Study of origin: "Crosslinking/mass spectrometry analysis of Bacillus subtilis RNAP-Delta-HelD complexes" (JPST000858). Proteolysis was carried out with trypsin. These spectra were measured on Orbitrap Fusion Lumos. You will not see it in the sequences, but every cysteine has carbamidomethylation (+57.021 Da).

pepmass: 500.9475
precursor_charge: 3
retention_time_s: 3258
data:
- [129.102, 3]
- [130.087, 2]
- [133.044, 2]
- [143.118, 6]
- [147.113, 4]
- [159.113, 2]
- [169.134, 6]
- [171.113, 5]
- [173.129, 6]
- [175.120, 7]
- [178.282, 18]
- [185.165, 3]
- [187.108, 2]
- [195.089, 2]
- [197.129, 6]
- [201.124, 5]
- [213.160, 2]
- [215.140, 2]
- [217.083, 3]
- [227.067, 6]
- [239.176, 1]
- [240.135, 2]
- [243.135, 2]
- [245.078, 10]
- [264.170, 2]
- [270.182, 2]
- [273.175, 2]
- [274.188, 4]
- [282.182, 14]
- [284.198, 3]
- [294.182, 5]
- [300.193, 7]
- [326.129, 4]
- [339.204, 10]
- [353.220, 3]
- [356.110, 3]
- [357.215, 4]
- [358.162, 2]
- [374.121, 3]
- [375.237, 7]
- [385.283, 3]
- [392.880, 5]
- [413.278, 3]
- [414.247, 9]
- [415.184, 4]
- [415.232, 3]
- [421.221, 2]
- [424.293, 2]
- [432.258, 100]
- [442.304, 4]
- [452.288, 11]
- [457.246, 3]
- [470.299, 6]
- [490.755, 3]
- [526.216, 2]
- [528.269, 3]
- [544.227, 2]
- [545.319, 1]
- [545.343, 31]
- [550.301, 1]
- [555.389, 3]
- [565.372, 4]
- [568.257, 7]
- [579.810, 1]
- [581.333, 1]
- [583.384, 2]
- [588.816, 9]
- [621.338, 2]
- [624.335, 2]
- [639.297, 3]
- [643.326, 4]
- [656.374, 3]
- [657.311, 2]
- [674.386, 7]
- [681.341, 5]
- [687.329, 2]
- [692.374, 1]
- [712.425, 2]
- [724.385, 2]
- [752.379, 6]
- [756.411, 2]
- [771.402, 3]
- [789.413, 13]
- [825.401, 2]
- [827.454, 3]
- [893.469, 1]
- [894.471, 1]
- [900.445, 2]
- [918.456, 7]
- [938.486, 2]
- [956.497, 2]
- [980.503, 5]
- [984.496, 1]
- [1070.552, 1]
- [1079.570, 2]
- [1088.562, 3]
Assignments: 432.258 [y4]; 545.343 [y5]; 282.182 [b3-H2O]; 789.413 [y7]; 452.288 [b5-H2O]; 245.078 [int. ED]; 414.247 [y4-H2O]; 175.120 [y1]; 674.386 [y6]; 918.456 [y8]; 375.237 [y3]; 300.193 [b3]; 470.299 [b5]; 227.067 [int. ED-H2O]; 143.118 [int. LG-CO]; 173.129 [a2]; 201.124 [b2]; 171.113 [int. LG]; 565.372 [b6-H2O]; 274.188 [y2]; 357.215 [int. SVLG]; 415.184 [int. GIED]; 442.304 [a5]; 413.278 [b4]; 827.454 [b8]; 555.389 [a6]; 217.083 [int. ED-CO]; 656.374 [y6-H2O]; 415.232 [y4-NH3]; 356.110 [int. EDE-H2O]; 385.283 [a4]; 1088.562 [y10]; 374.121 [int. EDE]; 284.198 [int. LGI]; 771.402 [y7-H2O]; 185.165 [int. VL-CO]; 900.445 [y8-H2O]; 583.384 [b6]; 273.175 [y5++]; 938.486 [b9-H2O]; 358.162 [int. IED]; 187.108 [int. SV]; 159.113 [int. SV-CO]; 956.497 [b9]; 215.140 [int. IE-CO]; 270.182 [int. VLG]; 264.170 [y5-H2O++]; 213.160 [int. VL]; 243.135 [int. IE]; 712.425 [b7]; 1070.552 [y10-H2O]
Rank 1: LSVLGIEDEIGTVR
How sure: high
Mods: none
Precursor error: +0.8 ppm
Share of listed intensity explained: 69%
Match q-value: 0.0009
Measured neutral mass: 1499.821 Da